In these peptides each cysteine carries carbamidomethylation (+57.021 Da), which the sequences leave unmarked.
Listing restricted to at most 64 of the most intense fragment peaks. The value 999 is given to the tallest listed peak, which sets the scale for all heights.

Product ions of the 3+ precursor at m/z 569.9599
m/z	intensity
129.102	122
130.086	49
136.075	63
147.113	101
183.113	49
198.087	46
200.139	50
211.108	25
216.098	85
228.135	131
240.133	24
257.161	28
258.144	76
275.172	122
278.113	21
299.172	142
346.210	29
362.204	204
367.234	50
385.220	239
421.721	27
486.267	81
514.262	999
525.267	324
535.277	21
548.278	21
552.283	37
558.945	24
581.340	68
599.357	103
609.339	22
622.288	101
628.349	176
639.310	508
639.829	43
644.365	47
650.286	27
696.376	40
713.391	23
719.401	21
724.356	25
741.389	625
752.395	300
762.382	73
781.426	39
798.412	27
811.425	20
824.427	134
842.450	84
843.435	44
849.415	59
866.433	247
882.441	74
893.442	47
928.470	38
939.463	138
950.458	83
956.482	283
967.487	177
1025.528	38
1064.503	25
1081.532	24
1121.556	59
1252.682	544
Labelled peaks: 147.113 [y1] | 275.172 [y2] | 362.204 [y3] | 525.267 [y4] | 639.310 [y5] | 752.395 [y6] | 866.433 [y7] | 967.487 [y8] | 1081.532 [y9] | 385.220 [b3] | 514.262 [b4] | 741.389 [b6] | 421.721 [b7(2+)] | 956.482 [b8] | 129.102 [y1-H2O] | 130.086 [y1-NH3] | 257.161 [y2-H2O] | 258.144 [y2-NH3] | 622.288 [y5-NH3] | 849.415 [y7-NH3] | 950.458 [y8-NH3] | 1064.503 [y9-NH3] | 609.339 [b5-H2O] | 824.427 [b7-H2O] | 939.463 [b8-NH3] | 486.267 [a4] | 713.391 [a6] | 198.087 [internal NT-H2O] | 200.139 [internal IN-CO] | 216.098 [internal NT] | 228.135 [internal IN] | 278.113 [internal NY] | 136.075 [immonium Y]
Peptide matches:
* RLDEINTNLNYSQK, 99%
PTMs: none | Calculated monoisotopic mass: 1706.8588 Da | Backbone bonds with an ion: 11 of 13 | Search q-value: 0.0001 | Source protein: Synaptosomal-associated protein 29 (LOC113503064, A0A7E5WKM0) | Order not fixed by the main ion series: R1-D3

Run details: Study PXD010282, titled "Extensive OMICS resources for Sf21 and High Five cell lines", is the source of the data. Species in the dataset: Spodoptera frugiperda and Trichoplusia ni. Proteins were cut into peptides with trypsin. Charge deconvolution was applied to those fragments whose charge was readable.